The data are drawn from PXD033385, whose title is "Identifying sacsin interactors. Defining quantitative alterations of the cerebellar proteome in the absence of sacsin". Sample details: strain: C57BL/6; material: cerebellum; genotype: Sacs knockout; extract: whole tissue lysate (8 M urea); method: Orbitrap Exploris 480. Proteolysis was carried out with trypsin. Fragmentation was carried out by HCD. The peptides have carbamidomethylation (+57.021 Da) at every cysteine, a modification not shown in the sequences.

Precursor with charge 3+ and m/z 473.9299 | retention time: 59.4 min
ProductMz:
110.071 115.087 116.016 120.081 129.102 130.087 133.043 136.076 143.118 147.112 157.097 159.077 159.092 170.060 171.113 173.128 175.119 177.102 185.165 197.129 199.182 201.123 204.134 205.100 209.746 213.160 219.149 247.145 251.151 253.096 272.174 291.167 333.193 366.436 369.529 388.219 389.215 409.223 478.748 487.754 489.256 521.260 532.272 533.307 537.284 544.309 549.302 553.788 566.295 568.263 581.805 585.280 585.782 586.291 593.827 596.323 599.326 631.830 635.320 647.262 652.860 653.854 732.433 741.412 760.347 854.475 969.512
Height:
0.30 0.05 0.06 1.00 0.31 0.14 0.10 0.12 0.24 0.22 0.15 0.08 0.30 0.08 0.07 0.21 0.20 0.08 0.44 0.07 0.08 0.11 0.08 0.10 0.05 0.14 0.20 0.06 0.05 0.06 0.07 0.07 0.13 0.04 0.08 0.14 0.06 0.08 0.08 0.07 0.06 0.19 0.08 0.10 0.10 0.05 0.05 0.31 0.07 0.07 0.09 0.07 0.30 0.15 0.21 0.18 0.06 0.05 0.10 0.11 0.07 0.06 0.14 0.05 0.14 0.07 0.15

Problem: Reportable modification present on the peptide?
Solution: No, nothing to report.

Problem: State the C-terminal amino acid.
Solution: The residue is lysine (K).

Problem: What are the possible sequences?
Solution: LSIHDIAHSLWK
Conf.: firm
Lower-ranked matches: none

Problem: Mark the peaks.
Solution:
110.07: immonium H
129.10: y1-H2O
130.09: y1-NH3
147.11: y1
159.09: immonium W
173.13: a2
201.12: b2
333.19: y2
369.53: y9+++
478.75: b9-H2O++
487.75: b9++
533.31: y4
544.31: b10++
553.79: y9++
566.30: b5
653.85: y11++
741.41: y6
854.48: y7
969.51: y8